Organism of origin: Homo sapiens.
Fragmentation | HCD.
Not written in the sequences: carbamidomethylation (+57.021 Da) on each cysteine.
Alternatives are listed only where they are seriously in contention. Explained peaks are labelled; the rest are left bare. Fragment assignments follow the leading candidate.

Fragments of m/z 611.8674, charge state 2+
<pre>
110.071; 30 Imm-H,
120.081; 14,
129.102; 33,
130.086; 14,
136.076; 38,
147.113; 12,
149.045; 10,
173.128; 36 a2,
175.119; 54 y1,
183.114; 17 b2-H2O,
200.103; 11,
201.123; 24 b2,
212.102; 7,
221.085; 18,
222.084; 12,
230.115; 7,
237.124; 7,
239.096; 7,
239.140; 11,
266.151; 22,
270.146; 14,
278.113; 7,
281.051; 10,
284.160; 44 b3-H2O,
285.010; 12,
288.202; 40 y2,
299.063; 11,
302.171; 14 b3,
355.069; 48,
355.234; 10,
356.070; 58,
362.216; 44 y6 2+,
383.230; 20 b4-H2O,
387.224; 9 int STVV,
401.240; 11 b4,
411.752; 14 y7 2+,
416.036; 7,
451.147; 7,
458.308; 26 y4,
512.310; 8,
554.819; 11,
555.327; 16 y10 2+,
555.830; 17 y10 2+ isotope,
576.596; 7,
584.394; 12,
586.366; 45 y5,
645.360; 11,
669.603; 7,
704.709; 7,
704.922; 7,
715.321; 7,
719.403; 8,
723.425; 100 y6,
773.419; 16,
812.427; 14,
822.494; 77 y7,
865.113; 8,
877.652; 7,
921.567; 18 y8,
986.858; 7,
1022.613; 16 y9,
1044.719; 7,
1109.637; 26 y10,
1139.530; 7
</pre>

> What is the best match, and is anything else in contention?
  ISTVVHQGLIR [very high, 99%]

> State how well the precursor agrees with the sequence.
The error is +0.7 ppm relative to the theoretical m/z of 611.8670.

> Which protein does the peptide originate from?
DNA-dependent protein kinase catalytic subunit (PRKDC, P78527), residues 479 to 489.

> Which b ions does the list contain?
b2, b3 and b4.